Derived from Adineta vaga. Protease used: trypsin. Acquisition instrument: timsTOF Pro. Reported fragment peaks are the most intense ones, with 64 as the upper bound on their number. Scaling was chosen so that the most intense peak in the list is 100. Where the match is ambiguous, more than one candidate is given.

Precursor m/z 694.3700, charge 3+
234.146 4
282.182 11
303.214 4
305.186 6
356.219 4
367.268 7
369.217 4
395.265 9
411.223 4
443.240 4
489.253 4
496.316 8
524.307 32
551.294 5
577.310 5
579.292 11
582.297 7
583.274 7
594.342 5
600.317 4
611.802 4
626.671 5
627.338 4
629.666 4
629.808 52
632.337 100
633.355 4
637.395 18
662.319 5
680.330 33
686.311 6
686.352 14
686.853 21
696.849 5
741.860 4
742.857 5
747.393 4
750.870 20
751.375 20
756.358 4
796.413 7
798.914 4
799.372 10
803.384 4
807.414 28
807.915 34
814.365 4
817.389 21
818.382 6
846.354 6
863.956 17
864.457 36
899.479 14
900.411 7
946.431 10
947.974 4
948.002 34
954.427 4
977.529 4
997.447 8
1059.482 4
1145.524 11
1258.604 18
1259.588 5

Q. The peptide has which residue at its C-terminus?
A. K = lysine.

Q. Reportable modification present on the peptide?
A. Negative.

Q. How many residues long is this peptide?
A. A total of 19 residues.

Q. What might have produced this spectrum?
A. SVPAILEIPSKEHPYDASK, almost certain

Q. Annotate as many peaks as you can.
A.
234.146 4 y2
282.182 11 int(PAI)
303.214 4 ?
305.186 6 y3
356.219 4 int(ILE)
367.268 7 ?
369.217 4 ?
395.265 9 int(PAIL)
411.223 4 ?
443.240 4 ?
489.253 4 ?
496.316 8 ?
524.307 32 int(PAILE)
551.294 5 ?
577.310 5 ?
579.292 11 int(PSKEH)
582.297 7 ?
583.274 7 y5
594.342 5 ?
600.317 4 ?
611.802 4 ?
626.671 5 ?
627.338 4 ?
629.666 4 ?
629.808 52 y11(2+)
632.337 100 y17(3+)
633.355 4 ?
637.395 18 int(PAILEI)
662.319 5 y6-H2O
680.330 33 y6
686.311 6 ?
686.352 14 y12(2+)
686.853 21 y12(2+)+i
696.849 5 ?
741.860 4 y13-H2O(2+)
742.857 5 ?
747.393 4 ?
750.870 20 y13(2+)
751.375 20 y13(2+)+i
756.358 4 ?
796.413 7 ?
798.914 4 ?
799.372 10 y7-H2O
803.384 4 ?
807.414 28 y14(2+)
807.915 34 y14(2+)+i
814.365 4 ?
817.389 21 y7
818.382 6 ?
846.354 6 ?
863.956 17 y15(2+)
864.457 36 ?
899.479 14 y16(2+)
900.411 7 ?
946.431 10 y8
947.974 4 ?
948.002 34 y17(2+)
954.427 4 ?
977.529 4 ?
997.447 8 ?
1059.482 4 ?
1145.524 11 ?
1258.604 18 y11
1259.588 5 ?